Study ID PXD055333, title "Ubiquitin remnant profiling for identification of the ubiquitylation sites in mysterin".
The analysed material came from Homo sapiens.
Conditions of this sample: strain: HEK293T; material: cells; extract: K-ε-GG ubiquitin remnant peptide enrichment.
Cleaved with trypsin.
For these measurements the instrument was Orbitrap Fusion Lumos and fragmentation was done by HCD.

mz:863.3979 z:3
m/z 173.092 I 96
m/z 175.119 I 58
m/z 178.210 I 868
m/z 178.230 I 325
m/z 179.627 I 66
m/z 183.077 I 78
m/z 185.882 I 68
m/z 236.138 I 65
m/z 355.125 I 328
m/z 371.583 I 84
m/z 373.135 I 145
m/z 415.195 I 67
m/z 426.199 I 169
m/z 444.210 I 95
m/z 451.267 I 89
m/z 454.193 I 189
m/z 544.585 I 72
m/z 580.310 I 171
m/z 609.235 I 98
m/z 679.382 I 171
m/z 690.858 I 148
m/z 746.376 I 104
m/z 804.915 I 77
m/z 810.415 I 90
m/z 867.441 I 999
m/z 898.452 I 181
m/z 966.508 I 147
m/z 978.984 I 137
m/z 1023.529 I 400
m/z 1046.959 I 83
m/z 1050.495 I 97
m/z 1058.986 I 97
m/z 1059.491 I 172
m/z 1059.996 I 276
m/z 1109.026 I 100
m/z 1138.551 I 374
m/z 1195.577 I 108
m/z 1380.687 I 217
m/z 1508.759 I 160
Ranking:
  EAGDVC(+57.02)YADVQK(+114.04)DGVGMVEYLR	confident, 99%
Modified residues: carbamidomethylation on C6 and a diglycine remnant of ubiquitin on K12; Formula: C109H170N30O39S2; Precursor error: +1.4 ppm; Bonds covered: 14 of 21; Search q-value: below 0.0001; From protein: Serine/arginine-rich splicing factor 9 (SRSF9, Q13242); Protein's organism: Homo sapiens; Observed mass: 2587.172 Da; Stretches of unproven order: E1-D4, Y7-V10, Y20-L21
Ion assignments: y1 (175.119), y3 (451.267), y4 (580.310), y5 (679.382), y6 (810.415), y7 (867.441), y8 (966.508), y9 (1023.529), y10 (1138.551), y11 (1380.687), y11++ (690.858), y12 (1508.759), y16++ (978.984), y17++ (1058.986), b4 (373.135), y12-NH3++ (746.376), y17-NH3++ (1050.495), b2-H2O (183.077), b4-H2O (355.125), b5-H2O (454.193), a2 (173.092), internal-K(+114.04)DG (415.195), y17++ isotope (1059.491), y17++ 2nd isotope (1059.996)